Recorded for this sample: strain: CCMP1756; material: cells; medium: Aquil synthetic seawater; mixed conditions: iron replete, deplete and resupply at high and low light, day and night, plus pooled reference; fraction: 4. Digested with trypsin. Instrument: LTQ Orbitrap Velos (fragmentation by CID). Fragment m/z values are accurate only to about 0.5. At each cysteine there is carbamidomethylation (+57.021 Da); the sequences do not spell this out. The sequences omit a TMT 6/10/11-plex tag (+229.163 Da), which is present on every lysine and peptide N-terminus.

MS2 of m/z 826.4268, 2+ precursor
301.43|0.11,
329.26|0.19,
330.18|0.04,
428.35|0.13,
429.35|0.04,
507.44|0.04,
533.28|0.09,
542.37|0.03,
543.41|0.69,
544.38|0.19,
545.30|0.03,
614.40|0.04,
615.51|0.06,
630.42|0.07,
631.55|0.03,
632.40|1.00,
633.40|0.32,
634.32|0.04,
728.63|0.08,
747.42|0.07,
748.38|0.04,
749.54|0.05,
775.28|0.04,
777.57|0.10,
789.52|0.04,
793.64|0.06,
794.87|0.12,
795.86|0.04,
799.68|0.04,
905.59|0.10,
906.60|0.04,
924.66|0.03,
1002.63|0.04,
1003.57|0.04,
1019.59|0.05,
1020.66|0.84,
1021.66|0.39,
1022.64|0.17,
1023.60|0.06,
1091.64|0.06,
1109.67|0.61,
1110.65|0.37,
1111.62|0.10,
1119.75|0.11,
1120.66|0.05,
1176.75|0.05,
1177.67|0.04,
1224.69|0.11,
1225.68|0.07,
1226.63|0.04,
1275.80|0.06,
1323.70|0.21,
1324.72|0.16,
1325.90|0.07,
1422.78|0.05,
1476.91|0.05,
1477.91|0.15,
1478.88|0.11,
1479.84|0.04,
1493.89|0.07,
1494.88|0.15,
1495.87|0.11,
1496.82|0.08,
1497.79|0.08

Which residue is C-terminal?
The residue is arginine (R).

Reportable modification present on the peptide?
No, nothing to report.

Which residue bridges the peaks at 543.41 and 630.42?
The gap equals 87.01 and corresponds to serine (S), which has a residue mass of 87.03.

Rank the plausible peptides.
VVDSFQDVGVSDR
Estimated confidence: very high, 99%

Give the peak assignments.
y6 632.40 | b7 1020.66 | b3 543.41 | y10 1109.67 | b7 13C 1021.66 | y10 13C 1110.65 | y6 13C 633.40 | y12 1323.70 | b1 329.26 | b3 13C 544.38 | y9 1022.64 | y12 13C 1324.72 | b12 1477.91 | b2 428.35 | b12 13C 1478.88 | y11 1224.69 | b8 1119.75 | a1 301.43 | b5 777.57 | b6 905.59 | y5 533.28 | y11 13C 1225.68 | y7 747.42 | b4 630.42 | y9 13C 1023.60 | y6-NH3 615.51 | y10-H2O 1091.64 | b10 1275.80 | b8 13C 1120.66 | a5 749.54 | b9 1176.75 | y6-H2O 614.40 | b7-NH3 1003.57 | y7 13C 748.38 | b2 13C 429.35 | b6 13C 906.60 | b7-H2O 1002.63 | b4 13C 631.55